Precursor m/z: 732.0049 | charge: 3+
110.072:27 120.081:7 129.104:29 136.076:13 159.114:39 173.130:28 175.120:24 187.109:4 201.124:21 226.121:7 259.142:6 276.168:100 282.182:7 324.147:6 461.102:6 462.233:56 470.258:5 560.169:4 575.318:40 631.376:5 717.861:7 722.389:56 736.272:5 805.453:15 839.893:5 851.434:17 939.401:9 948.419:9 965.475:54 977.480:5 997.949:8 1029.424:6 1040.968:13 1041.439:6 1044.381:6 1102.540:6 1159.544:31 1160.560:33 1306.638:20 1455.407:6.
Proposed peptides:
1. [Acetyl]-VC[Carbamidomethyl]DEDKFRHNEFIGETR [very strong]
Formula: C93H140N28O32S | Precursor error: +0.9 ppm | Intensity explained: 52% | Bonds covered: 8 of 16 | Protein match: Double C2-like domain-containing protein beta (DOC2B, Q14184) | Position in protein: 216-232 | Species: Homo sapiens | Order taken from the database: V1-R8, G14-E15
Explained peaks:
110.072: imm(H)
120.081: imm(F)
175.120: y1
259.142: y2-NH3
276.168: y2
462.233: y4
575.318: y5
722.389: y6
851.434: y7
965.475: y8
1102.540: y9

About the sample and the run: The biological source of the sample is Homo sapiens. Fragmented using HCD.